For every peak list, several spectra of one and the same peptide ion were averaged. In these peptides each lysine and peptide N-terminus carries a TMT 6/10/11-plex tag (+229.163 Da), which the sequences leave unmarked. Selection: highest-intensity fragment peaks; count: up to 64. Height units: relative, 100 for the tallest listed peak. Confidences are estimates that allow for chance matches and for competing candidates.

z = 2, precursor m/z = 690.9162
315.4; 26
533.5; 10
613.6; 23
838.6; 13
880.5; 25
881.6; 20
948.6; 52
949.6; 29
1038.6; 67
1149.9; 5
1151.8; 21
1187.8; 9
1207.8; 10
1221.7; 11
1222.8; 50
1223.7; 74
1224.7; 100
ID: LGGSSAFVGK (confidence 0.60)
Peaks accounted for: 1038.6 -> y9 | 948.6 -> b8 | 949.6 -> b8 M+1 | 315.4 -> a1

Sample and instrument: Source species: Zea mays. The experiment used CID for fragmentation. Expect fragment mass errors of up to 0.5 m/z.